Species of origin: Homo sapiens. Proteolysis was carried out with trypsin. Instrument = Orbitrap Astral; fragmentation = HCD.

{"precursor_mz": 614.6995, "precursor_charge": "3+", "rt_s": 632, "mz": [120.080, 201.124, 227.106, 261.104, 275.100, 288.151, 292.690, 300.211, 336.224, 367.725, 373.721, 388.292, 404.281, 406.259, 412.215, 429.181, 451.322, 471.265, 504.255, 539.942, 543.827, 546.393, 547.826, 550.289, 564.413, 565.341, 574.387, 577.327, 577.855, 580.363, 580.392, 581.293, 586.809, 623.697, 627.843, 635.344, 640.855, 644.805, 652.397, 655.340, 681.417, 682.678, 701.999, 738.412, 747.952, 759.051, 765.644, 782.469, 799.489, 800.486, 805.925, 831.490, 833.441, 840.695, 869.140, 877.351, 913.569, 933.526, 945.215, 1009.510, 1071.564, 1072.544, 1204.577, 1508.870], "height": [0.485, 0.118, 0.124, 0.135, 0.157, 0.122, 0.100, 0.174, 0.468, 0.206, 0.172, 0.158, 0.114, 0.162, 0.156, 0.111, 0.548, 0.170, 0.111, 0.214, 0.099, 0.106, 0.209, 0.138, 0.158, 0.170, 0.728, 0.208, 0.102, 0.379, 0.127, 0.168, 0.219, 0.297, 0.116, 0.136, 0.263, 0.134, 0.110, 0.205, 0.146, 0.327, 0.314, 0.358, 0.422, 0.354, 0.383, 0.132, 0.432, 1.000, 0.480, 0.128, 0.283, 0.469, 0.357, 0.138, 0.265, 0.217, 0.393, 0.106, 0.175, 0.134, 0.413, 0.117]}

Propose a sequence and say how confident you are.
[+304.2071]-VVAPELFTTEK[+304.2071] (prob. 0.99)

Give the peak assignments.
451.322 y1, 580.363 y2, 681.417 y3, 782.469 y4, 404.281 b1, 574.387 b3, 800.486 b5, 913.569 b6, 577.327 y7-H2O 2+, 546.393 a3, 120.080 immonium F